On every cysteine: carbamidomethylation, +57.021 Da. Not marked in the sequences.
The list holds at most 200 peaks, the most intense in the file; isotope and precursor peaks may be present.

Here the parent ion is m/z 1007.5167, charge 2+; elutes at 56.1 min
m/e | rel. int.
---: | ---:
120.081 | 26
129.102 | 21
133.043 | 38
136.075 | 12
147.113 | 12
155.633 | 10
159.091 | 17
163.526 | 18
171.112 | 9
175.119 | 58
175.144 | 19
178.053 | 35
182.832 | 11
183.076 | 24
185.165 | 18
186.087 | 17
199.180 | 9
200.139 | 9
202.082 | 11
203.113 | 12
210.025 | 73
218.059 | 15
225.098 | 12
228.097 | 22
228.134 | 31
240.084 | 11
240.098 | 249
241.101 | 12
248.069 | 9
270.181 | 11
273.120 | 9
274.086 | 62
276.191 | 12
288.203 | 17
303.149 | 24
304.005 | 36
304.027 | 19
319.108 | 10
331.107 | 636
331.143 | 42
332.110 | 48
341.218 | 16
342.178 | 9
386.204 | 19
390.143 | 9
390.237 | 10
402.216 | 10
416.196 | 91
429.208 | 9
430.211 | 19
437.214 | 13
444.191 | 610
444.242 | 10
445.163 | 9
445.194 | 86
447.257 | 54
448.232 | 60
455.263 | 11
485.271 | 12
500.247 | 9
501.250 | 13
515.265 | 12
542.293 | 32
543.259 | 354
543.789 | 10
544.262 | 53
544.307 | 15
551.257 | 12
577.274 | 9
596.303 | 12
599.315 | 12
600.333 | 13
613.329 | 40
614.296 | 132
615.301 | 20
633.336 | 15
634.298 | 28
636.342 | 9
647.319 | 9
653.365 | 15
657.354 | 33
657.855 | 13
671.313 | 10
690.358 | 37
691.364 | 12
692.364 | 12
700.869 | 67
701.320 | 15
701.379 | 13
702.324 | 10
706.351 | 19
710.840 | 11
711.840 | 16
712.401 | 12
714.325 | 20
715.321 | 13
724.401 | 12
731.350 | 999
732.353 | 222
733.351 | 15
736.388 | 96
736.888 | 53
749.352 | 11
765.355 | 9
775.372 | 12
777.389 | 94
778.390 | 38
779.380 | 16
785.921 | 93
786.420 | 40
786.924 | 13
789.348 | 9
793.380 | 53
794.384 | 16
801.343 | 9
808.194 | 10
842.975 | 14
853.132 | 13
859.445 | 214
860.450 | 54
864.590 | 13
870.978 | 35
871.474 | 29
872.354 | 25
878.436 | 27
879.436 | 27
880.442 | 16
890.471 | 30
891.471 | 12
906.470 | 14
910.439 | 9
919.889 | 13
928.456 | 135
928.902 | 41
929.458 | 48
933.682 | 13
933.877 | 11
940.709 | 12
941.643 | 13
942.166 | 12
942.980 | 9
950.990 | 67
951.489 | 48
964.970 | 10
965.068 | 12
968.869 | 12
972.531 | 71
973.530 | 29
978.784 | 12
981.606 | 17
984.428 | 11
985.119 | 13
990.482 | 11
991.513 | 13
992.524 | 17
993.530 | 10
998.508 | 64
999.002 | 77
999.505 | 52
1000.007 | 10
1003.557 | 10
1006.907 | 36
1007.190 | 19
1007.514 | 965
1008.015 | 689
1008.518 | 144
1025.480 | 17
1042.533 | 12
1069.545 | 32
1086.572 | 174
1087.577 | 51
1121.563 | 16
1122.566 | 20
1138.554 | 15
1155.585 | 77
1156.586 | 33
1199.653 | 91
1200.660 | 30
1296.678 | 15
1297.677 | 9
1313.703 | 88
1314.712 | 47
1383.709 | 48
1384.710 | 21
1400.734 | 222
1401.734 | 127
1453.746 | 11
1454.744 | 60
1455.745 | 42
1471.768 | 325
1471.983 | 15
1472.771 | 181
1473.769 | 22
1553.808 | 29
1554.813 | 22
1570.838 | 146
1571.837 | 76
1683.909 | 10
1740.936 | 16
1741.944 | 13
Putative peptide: (ac)-ACGLVASNLNLKPGECLR, firm, 99%
Chemical formula: C84H144N26O27S2
Calculated monoisotopic mass: 2013.0136 Da
Precursor mass error: +2.6 ppm
Matched intensity: 81%
Cleavages seen: 17 of 17
From protein: Galectin-1 (LGALS1, P09382)
Location: 2-19
Neutral mass: 2013.019 Da
Annotated peaks:
m/z 175.119: y1+
m/z 288.203: y2+
m/z 448.232: y3+
m/z 577.274: y4+
m/z 634.298: y5+
m/z 731.350: y6+
m/z 859.445: y7+
m/z 972.531: y8+
m/z 1086.572: y9+
m/z 543.789: y9++
m/z 1199.653: y10+
m/z 600.333: y10++
m/z 1313.703: y11+
m/z 657.354: y11++
m/z 1400.734: y12+
m/z 700.869: y12++
m/z 1471.768: y13+
m/z 736.388: y13++
m/z 1570.838: y14+
m/z 785.921: y14++
m/z 1683.909: y15+
m/z 1740.936: y16+
m/z 870.978: y16++
m/z 950.990: y17++
m/z 274.086: b2+
m/z 331.107: b3+
m/z 444.191: b4+
m/z 543.259: b5+
m/z 614.296: b6+
m/z 928.456: b9+
m/z 1155.585: b11+
m/z 714.325: y6-NH3+
m/z 1069.545: y9-NH3+
m/z 1296.678: y11-NH3+
m/z 1383.709: y12-NH3+
m/z 1453.746: y13-H2O+
m/z 1454.744: y13-NH3+
m/z 1553.808: y14-NH3+
m/z 910.439: b9-H2O+
m/z 1025.480: b10-NH3+
m/z 1138.554: b11-NH3+
m/z 633.336: b12-H2O++
m/z 416.196: a4+
m/z 515.265: a5+
m/z 998.508: parent-H2O++
m/z 1007.514: parent++
m/z 171.112: int. GL
m/z 200.139: int. NL-CO
m/z 202.082: int. SN
m/z 218.059: int. CG
m/z 228.134: int. NL
m/z 270.181: int. GLV
m/z 273.120: int. ASN
m/z 331.143: int. CGL
m/z 341.218: int. LNL
m/z 342.178: int. NLN
m/z 386.204: int. ASNL
m/z 429.208: int. SNLN
m/z 430.211: int. CGLV
m/z 455.263: int. NLNL
m/z 133.043: imm(C(cam))
m/z 332.110: b3+ isotope
m/z 445.194: b4+ isotope
m/z 544.262: b5+ isotope
m/z 615.301: b6+ isotope
m/z 657.855: y11++ isotope
m/z 715.321: y6-NH3+ isotope
m/z 732.353: y6+ isotope
m/z 733.351: y6+ 2nd isotope
m/z 736.888: y13++ isotope
m/z 786.420: y14++ isotope
m/z 786.924: y14++ 2nd isotope
m/z 860.450: y7+ isotope
m/z 871.474: y16++ isotope
m/z 929.458: b9+ isotope
m/z 951.489: y17++ isotope
m/z 973.530: y8+ isotope
m/z 999.002: parent-H2O++ isotope
m/z 999.505: parent-H2O++ 2nd isotope
m/z 1000.007: parent-H2O++ 3rd isotope
m/z 1008.015: parent++ isotope
m/z 1008.518: parent++ 2nd isotope
m/z 1087.577: y9+ isotope
m/z 1156.586: b11+ isotope
m/z 1200.660: y10+ isotope
m/z 1297.677: y11-NH3+ isotope
m/z 1314.712: y11+ isotope
m/z 1384.710: y12-NH3+ isotope
m/z 1401.734: y12+ isotope
m/z 1455.745: y13-NH3+ isotope
m/z 1472.771: y13+ isotope
m/z 1473.769: y13+ 2nd isotope
m/z 1554.813: y14-NH3+ isotope
m/z 1571.837: y14+ isotope
m/z 1741.944: y16+ isotope

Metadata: Biological source: Homo sapiens. Single-cell label-free proteomics compared human oocytes at the germinal vesicle (immature) stage with metaphase II oocytes matured in vitro or in vivo, to describe protein changes during maturation and heterogeneity of in vitro matured oocytes. Several oocytes were often taken from the same donor. The sample: material: oocyte (single cell); time: germinal vesicle stage; treatment: none (immature). Digest: trypsin. Which instrument and fragmentation? Q Exactive HF and HCD.